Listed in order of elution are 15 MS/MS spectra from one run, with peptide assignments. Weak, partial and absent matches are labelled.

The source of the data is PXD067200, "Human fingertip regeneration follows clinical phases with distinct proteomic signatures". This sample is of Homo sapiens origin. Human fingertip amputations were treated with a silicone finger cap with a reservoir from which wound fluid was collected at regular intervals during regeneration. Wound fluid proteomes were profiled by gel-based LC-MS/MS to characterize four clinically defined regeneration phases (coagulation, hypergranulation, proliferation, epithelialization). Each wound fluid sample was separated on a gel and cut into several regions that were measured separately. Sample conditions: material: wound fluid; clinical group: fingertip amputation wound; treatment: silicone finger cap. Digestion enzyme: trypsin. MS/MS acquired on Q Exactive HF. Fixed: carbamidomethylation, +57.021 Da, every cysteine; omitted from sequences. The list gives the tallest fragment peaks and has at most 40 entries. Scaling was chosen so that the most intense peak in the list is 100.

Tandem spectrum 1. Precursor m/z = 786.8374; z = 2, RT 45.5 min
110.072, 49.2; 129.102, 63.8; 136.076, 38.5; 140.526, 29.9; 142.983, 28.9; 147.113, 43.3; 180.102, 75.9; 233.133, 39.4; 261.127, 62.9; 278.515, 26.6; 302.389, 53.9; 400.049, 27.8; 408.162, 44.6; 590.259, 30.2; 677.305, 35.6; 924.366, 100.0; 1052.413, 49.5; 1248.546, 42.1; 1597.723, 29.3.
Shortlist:
1. LM(ox)M(ox)LQSCSGPTCR - 90%
Bond coverage: 4 of 12 | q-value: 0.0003 | Protein: N-acetylglucosamine-6-sulfatase (GNS, P15586) | Stretches of unproven order: L1-M2, L4-Q5, S6-C7, S8-R13
Matched peaks: a2 (233.13); b2 (261.13); b3 (408.16); y6 (677.31); y8 (924.37); y11-CH4SO (1248.55)

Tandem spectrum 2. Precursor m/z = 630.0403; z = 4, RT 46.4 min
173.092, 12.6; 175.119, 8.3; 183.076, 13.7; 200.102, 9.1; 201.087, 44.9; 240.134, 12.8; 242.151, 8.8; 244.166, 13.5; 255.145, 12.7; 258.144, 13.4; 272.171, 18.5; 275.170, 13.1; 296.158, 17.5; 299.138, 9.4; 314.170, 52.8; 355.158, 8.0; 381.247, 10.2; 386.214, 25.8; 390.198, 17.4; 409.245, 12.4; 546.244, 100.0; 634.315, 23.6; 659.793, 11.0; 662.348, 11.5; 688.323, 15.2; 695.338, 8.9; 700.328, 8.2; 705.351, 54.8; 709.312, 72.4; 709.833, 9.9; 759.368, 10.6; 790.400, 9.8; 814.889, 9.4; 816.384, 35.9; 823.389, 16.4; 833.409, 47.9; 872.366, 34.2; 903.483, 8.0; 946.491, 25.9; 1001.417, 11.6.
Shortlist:
1. EKTKEEYGHSEVVEYYCNPR - 90%
Bond coverage: 9 of 19 | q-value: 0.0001 | Protein: Complement factor H (CFH, P08603) | Stretches of unproven order: E1-K2, T3-E11
Matched peaks: y1 (175.12); b2-H2O (240.13); y2-NH3 (255.15); b2 (258.14); y2 (272.17); y5++ (355.16); y3 (386.21); y4 (546.24); b11++ (659.79); b12-H2O++ (700.33); y5 (709.31); b14++ (823.39); y6 (872.37); y7 (1001.42)

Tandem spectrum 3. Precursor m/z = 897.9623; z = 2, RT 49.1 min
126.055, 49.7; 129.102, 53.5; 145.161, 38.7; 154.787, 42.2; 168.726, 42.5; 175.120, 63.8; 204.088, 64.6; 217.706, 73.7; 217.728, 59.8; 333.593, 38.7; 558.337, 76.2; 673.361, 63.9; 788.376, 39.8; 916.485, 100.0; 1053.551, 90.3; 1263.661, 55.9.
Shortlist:
1. FTEGPPLHKDDVNGIR - 90%
Bond coverage: 7 of 15 | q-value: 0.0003 | Protein: Matrix metalloproteinase-9 (MMP9, P14780) | Stretches of unproven order: F1-P5, P6-L7, V12-I15
Matched peaks: y1 (175.12); y5 (558.34); y6 (673.36); y7 (788.38); y8 (916.49); y9 (1053.55); y11 (1263.66)

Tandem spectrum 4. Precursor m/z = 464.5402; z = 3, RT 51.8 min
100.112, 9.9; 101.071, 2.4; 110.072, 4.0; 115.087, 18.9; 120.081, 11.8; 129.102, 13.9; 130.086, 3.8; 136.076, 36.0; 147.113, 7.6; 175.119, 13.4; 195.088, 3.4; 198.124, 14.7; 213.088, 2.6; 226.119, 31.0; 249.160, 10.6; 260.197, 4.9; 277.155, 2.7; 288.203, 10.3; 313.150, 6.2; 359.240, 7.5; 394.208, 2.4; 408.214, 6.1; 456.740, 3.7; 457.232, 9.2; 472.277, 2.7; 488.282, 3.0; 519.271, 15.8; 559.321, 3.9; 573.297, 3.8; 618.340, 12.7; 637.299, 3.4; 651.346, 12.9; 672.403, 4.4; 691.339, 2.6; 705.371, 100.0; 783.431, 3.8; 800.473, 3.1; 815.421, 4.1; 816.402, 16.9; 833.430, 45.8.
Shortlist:
1. GHYSFYSM(ox)DIR - 90%
Bond coverage: 4 of 10 | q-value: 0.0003 | Protein: Bactericidal permeability-increasing protein (BPI, P17213) | Stretches of unproven order: G1-H2, Y3-Y6, S7-D9
Matched peaks: H immonium (110.07); F immonium (120.08); Y immonium (136.08); y1 (175.12); b2 (195.09); y2 (288.20); y5-CH4SO (573.30); y5 (637.30)

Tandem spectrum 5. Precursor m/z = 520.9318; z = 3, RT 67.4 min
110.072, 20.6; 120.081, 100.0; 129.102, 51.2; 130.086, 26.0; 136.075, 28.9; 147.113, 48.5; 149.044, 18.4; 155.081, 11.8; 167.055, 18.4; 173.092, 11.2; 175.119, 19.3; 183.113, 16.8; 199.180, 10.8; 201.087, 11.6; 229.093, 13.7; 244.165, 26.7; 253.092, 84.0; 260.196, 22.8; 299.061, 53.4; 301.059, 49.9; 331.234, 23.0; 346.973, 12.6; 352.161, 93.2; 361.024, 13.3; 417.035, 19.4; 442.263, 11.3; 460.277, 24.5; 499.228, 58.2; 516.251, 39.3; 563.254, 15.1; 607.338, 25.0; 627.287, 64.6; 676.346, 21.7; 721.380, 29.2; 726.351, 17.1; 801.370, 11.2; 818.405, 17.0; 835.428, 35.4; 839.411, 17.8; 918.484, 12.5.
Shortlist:
1. DHVFQVNNFEALK - 99%
Bond coverage: 11 of 12 | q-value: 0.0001 | Protein: Integrin alpha-M (ITGAM, P11215) | Stretches of unproven order: D1-H2
Matched peaks: H immonium (110.07); F immonium (120.08); y1-H2O (129.10); y1-NH3 (130.09); y1 (147.11); internal EA-CO (173.09); internal EA (201.09); internal NN (229.09); b2 (253.09); y2 (260.20); y3 (331.23); b3 (352.16); y4-H2O (442.26); y4 (460.28); b4 (499.23); y5 (607.34); b5 (627.29); y6 (721.38); b6 (726.35); y7-NH3 (818.41); y7 (835.43)

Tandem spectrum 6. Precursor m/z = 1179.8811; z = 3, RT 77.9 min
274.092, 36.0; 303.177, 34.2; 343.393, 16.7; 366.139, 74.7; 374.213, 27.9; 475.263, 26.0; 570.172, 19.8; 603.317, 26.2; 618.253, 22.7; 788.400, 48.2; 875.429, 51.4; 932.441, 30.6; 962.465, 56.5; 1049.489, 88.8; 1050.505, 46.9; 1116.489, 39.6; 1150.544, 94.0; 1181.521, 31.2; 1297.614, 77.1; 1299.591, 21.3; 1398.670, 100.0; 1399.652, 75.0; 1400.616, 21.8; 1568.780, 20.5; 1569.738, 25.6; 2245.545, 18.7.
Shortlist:
1. ADIGCTPGSGKDYAGVFSDAGLTFTSSSGQQTAQR - 90%
Bond coverage: 13 of 34 | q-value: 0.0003 | Protein: Complement C3 (C3, P01024) | Stretches of unproven order: A1-T6, P7-A20, G21-L22, G29-Q30, Q34-R35
Matched peaks: y2 (303.18); y3 (374.21); y4 (475.26); y5 (603.32); b6 (618.25); y7 (788.40); y8 (875.43); y9 (962.47); y10 (1049.49); y11 (1150.54); y12 (1297.61); y13 (1398.67); y15 (1568.78)

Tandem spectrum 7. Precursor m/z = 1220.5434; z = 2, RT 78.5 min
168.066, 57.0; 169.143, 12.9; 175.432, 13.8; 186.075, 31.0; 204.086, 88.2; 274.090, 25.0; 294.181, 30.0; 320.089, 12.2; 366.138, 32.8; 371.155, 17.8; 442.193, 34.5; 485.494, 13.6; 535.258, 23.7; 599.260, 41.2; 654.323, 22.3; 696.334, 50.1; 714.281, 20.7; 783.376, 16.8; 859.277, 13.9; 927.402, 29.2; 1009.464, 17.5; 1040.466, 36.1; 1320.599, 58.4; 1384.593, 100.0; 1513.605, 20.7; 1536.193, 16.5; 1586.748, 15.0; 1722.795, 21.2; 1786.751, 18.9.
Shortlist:
1. WSSPPVCLEPCTVNVDYM(ox)NR - 90%
Bond coverage: 6 of 19 | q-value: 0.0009 | Protein: Coagulation factor XIII B chain (F13B, P05160) | Stretches of unproven order: W1-S3, P4-V6, C7-E9, P10-V13, N14-V15, Y17-R20
Matched peaks: internal PPV (294.18); y4-CH4SO (535.26); y4 (599.26); b6 (654.32); internal PPVCLE (696.33); y5 (714.28); y7 (927.40); y17++ (1040.47); y11-CH4SO (1320.60); y11 (1384.59); y14 (1786.75)

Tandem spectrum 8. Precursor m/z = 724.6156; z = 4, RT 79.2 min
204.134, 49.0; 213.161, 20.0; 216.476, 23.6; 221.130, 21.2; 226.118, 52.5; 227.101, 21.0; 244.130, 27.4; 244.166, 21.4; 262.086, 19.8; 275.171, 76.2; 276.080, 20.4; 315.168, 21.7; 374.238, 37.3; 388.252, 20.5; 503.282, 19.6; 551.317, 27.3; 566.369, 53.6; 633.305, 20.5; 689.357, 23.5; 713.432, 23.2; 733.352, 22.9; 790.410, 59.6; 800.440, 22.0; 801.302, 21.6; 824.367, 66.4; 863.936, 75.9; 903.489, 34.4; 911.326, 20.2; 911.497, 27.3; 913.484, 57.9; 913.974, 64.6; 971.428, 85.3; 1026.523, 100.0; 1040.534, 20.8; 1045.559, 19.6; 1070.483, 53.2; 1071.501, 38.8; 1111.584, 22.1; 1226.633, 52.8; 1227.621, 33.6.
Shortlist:
1. DKATFTCFVVGSDLKDAHLTWEVAGK - 99%
Bond coverage: 16 of 25 | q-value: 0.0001 | Stretches of unproven order: D1-K2, T4-C7, G11-K15, G25-K26
Matched peaks: y2 (204.13); b2-H2O (226.12); b2-NH3 (227.10); b2 (244.13); internal TC (262.09); y3 (275.17); b3 (315.17); y4 (374.24); y5 (503.28); y6 (689.36); y7 (790.41); b7 (824.37); y16++ (863.94); y8 (903.49); y17++ (913.48); b8 (971.43); y9 (1040.53); b9 (1070.48); y10 (1111.58); y11 (1226.63)

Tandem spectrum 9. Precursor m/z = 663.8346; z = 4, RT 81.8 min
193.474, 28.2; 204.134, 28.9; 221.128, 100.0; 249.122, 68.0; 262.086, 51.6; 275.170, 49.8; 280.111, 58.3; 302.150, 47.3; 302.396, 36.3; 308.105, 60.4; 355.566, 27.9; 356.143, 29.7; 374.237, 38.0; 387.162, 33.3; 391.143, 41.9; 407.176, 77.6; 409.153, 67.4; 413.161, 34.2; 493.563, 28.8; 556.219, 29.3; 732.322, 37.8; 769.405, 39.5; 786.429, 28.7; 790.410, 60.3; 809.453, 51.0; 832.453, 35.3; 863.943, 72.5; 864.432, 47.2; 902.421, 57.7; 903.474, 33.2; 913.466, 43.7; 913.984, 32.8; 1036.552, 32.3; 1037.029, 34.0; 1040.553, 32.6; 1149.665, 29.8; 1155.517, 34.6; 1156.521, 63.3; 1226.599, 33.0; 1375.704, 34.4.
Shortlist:
1. ATFTCFVVGSDLKDAHLTWEVAGK - 90%
Bond coverage: 9 of 23 | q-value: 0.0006 | Stretches of unproven order: A1-C5, F6-V7, G9-K13, D14-A15, H16-L17, T18-E20, G23-K24
Matched peaks: y2 (204.13); y3 (275.17); b3-H2O (302.15); y4 (374.24); internal FTC-H2O (391.14); internal CFV (407.18); internal FTC (409.15); internal FTCF (556.22); y7 (790.41); y16++ (863.94); y17++ (913.47); y19++ (1036.55); y9 (1040.55); y11 (1226.60)

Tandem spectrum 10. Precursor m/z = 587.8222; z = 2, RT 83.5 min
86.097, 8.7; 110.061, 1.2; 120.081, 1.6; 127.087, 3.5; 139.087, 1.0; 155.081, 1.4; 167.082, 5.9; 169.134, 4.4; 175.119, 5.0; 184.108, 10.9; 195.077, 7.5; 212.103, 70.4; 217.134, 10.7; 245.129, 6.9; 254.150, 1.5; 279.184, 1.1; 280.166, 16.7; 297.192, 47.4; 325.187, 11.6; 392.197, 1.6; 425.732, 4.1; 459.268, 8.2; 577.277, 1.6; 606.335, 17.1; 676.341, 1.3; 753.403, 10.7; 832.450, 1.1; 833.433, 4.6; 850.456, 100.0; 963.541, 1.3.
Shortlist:
1. GGPLRDYQIR - 75%
Matched peaks: L/I immonium (86.10); internal GP-CO (127.09); internal GP (155.08); y1 (175.12); a3 (184.11); b3 (212.10); a4 (297.19); b4 (325.19); y6++ (425.73); y5-H2O (676.34); y6-H2O (832.45); y6-NH3 (833.43); y6 (850.46); y7 (963.54)

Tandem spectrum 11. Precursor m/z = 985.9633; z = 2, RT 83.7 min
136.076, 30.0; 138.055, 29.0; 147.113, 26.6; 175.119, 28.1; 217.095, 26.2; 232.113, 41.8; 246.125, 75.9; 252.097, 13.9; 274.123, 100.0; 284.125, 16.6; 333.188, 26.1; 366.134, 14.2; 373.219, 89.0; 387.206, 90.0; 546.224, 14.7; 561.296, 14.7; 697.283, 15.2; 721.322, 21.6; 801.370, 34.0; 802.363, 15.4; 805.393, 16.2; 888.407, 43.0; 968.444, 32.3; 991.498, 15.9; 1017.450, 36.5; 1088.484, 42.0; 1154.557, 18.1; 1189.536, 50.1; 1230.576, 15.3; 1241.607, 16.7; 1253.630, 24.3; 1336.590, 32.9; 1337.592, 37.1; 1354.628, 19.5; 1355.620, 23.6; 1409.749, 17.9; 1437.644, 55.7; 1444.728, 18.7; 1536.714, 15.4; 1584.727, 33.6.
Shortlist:
1. CLLFTFTAESPSEDPTR - 99%
Bond coverage: 12 of 16 | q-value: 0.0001 | Protein: Coagulation factor XI (F11, P03951) | Stretches of unproven order: C1-L2, P11-S12, E13-D14, P15-T16
Matched peaks: y1 (175.12); a2 (246.13); b2 (274.12); y3 (373.22); b3 (387.21); y7 (801.37); y8 (888.41); y9 (1017.45); y10 (1088.48); y11 (1189.54); y12 (1336.59); y12 13C (1337.59); b12 (1354.63); b12 13C (1355.62); y13 (1437.64); y14 (1584.73)

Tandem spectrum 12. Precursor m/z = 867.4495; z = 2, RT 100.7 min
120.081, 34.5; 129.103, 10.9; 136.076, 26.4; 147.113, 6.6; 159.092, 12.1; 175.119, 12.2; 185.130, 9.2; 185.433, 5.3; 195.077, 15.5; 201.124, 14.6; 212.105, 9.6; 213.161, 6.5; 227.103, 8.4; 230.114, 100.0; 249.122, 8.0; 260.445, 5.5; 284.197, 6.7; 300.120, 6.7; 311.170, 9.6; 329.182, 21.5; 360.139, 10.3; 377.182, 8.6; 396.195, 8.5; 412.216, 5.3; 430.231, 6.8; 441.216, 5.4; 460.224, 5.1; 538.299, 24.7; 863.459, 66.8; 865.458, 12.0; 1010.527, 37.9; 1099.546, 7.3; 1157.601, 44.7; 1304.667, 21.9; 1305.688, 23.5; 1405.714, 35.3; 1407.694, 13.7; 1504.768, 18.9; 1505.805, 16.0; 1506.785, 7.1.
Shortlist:
1. TQVTFFFPLDLSYR - 99%
Bond coverage: 8 of 13 | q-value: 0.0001 | Protein: Integrin alpha-M (ITGAM, P11215) | Stretches of unproven order: T1-Q2, P8-D10, L11-Y13
Matched peaks: F immonium (120.08); Y immonium (136.08); y1 (175.12); internal VT (201.12); b2-H2O (212.11); b2 (230.11); internal TF (249.12); b3-H2O (311.17); b3 (329.18); internal TFF (396.20); b4-H2O (412.22); b4 (430.23); y4 (538.30); y7 (863.46); y8 (1010.53); y9 (1157.60); y10 (1304.67); y11 (1405.71); y12 (1504.77)

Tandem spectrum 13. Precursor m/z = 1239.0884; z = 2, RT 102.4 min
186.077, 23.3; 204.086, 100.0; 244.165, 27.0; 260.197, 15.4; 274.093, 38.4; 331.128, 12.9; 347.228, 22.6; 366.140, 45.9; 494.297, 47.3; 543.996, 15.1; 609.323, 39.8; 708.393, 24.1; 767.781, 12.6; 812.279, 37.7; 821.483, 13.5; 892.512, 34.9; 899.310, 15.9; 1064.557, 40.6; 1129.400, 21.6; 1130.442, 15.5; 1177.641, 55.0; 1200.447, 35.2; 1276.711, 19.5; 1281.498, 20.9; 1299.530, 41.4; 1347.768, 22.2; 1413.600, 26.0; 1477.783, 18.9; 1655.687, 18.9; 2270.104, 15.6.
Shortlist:
1. EFGFLCDCTVAIGDVYFKAHK - 60%
Matched peaks: y7 (892.51); y9 (1064.56); b9 (1130.44); y10 (1177.64); y12 (1347.77); b12 (1413.60)

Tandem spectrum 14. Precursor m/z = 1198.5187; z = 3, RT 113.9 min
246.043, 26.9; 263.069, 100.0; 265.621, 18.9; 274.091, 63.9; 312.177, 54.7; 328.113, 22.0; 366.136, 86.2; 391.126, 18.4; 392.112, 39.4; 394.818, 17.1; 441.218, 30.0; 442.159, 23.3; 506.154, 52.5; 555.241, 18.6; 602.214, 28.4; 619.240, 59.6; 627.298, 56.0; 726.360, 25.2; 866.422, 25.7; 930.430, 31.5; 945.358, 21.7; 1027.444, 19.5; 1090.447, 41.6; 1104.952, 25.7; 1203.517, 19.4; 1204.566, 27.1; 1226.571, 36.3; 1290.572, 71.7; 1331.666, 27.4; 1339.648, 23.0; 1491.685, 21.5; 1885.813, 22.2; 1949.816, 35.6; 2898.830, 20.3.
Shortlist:
1. DM(ox)ENLEDVFYQMIDESQSLSLCGM(ox)VWEHR - 90%
Bond coverage: 13 of 28 | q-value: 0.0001 | Protein: Complement factor B (CFB, P00751) | Stretches of unproven order: D1-M2, E6-I13, D14-L19, G23-M24, H28-R29
Matched peaks: b2 (263.07); y2 (312.18); b3-CH4SO (328.11); internal M(ox)EN (391.13); b3 (392.11); y3 (441.22); b4-CH4SO (442.16); b4 (506.15); b5-CH4SO (555.24); b5-NH3 (602.21); b5 (619.24); y4 (627.30); y5 (726.36); y7-CH4SO (866.42); y7 (930.43); b8-NH3 (945.36); y8 (1090.45); y9 (1203.52); y10-CH4SO (1226.57); y10 (1290.57); y11-CH4SO (1339.65); y16 (1949.82)

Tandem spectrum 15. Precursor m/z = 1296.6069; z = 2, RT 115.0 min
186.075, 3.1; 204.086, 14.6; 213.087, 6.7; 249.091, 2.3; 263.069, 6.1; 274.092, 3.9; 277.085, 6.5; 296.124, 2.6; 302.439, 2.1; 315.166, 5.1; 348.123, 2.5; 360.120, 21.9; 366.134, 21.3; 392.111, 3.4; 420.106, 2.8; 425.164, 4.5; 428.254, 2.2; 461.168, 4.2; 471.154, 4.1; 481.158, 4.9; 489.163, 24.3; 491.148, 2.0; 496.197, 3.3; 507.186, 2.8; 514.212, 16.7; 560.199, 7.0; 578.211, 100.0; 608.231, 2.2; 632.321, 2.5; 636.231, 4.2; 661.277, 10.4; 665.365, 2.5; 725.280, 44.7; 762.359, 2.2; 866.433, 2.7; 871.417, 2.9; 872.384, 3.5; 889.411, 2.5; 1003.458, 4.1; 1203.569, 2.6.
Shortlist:
1. NSLLGM(ox)EGANSIFSGFLLFPDM(ox)EA - 90%
Bond coverage: 9 of 23 | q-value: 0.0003 | Protein: Complement C1q subcomponent subunit B (C1QB, P02746) | Stretches of unproven order: N1-L3, G5-A9, S11-I12, F13-L18, M22-A24
Matched peaks: internal PD (213.09); internal M(ox)E-CO (249.09); internal DM(ox) (263.07); internal M(ox)E (277.09); b3 (315.17); y3-H2O (348.12); internal PDM(ox) (360.12); y3 (366.13); internal DM(ox)E (392.11); b4 (428.25); y4 (481.16); internal PDM(ox)E (489.16); y5-CH4SO (514.21); y5-H2O (560.20); y5 (578.21); y6 (725.28); b9-NH3 (872.38); b9 (889.41); b10 (1003.46); b12 (1203.57)